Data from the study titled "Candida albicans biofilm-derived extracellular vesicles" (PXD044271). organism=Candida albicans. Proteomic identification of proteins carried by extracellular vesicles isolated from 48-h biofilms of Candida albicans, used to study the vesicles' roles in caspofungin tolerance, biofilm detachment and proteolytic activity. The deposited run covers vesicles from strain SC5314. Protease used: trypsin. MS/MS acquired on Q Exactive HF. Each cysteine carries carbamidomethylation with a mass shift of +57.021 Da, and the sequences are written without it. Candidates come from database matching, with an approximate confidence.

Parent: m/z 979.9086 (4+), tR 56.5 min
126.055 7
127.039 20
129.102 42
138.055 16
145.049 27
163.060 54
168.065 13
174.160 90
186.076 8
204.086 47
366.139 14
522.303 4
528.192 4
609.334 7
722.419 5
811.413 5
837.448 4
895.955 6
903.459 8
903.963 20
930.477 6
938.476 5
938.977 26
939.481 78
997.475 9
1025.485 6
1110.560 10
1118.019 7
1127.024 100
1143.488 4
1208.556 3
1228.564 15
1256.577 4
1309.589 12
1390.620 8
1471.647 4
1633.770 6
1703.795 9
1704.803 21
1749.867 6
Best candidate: GSN[Glycan:HexNAc2Hex9]HSDQTIICDLSFVTR at M+2
Chance of being right: 0.90
Also possible: none in contention
PTMs: an N-glycan of composition HexNAc2Hex9 on N3 | Chemical formula: C155H252N28O86S | Share of listed intensity explained: 39% | Protein: pH-regulated antigen PRA1 (PRA1, P87020) | Position in protein: 133-150 | Measured neutral mass: 3915.605 Da (M+2 peak)
Explained peaks: 522.303 -> y4, 609.334 -> y5 +S, 722.419 -> y6 +L, 837.448 -> y7 +D, 997.475 -> y8 +C, 1110.560 -> y9 +I, 138.055 -> ox HexNAc fragment, 168.065 -> ox HexNAc-2H2O, 186.076 -> ox HexNAc-H2O, 204.086 -> ox HexNAc, 366.139 -> ox HexHexNAc, 528.192 -> ox Hex2HexNAc, 1025.485 -> Y0^2+, 1127.024 -> Y1^2+, 1228.564 -> Y2^2+, 1309.589 -> Y3^2+, 1390.620 -> Y4^2+, 1471.647 -> Y5^2+